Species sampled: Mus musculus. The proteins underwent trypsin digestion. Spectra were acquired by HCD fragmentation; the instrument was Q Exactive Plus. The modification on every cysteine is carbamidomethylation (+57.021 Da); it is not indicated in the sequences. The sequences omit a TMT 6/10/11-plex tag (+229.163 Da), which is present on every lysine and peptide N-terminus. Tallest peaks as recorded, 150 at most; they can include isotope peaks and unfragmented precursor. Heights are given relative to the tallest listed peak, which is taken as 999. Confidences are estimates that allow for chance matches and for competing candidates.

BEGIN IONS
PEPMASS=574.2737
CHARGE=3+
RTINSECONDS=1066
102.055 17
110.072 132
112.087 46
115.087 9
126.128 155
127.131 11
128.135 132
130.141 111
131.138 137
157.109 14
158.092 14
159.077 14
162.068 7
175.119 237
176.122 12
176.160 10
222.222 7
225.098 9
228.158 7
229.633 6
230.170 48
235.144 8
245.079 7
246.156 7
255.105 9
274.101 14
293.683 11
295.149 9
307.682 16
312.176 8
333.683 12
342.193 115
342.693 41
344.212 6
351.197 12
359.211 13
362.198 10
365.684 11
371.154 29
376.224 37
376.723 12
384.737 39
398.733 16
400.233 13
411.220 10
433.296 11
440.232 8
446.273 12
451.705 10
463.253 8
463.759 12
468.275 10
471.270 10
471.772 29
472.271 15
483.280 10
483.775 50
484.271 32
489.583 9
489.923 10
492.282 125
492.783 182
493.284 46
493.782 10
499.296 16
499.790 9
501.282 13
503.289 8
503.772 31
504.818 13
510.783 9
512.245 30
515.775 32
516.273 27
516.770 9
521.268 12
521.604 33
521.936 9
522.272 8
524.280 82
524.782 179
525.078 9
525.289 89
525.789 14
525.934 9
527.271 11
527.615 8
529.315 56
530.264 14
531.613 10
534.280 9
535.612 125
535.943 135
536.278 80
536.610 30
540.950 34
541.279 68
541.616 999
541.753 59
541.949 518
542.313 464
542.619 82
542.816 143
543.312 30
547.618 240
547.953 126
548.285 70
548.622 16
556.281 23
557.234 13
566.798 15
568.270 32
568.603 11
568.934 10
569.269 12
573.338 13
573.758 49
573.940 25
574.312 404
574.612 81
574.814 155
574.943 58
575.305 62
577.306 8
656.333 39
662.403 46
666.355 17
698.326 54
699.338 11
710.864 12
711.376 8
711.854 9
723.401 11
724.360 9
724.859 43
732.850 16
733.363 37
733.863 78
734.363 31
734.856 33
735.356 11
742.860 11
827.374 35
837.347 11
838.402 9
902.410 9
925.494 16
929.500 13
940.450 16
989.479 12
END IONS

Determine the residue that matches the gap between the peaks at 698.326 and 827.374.
Between the peaks lies a gap of 129.048, matching glutamate (E), for which the residue mass is 129.043.

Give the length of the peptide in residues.
13 residues.

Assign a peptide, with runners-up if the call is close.
GNRGS(+79.97)LEGNSQHR (secure, 99%)

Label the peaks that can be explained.
175.119	y1
312.176	y2
440.232	y3
527.271	y4
698.326	y6
827.374	y7
940.450	y8
307.682	b4++
512.245	b7++
157.109	y1-H2O
158.092	y1-NH3
295.149	y2-NH3
342.193	b5-H3PO4++
398.733	b6-H3PO4++
925.494	b7-H3PO4
463.253	b7-H3PO4++
656.333	b11-H3PO4++
724.859	b12-H3PO4++
541.616	p-H3PO4+++
568.270	p-H2O+++
102.055	immonium E
110.072	immonium H
112.087	immonium R-NH3
230.170	whole tag
126.128	reporter ion
127.131	reporter ion
128.135	reporter ion
130.141	reporter ion
131.138	reporter ion
176.122	y1 13C
342.693	b5-H3PO4++ 13C
541.949	p-H3PO4+++ 13C
568.603	p-H2O+++ 13C
568.934	p-H2O+++ 13C2
569.269	p-H2O+++ 13C3

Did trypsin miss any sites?
Cleavage was missed after R3, for a total of 1.

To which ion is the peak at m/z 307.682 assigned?
At m/z 307.682 the ion is b4++, which denotes the first 4 residues (GNRG), charge 2+.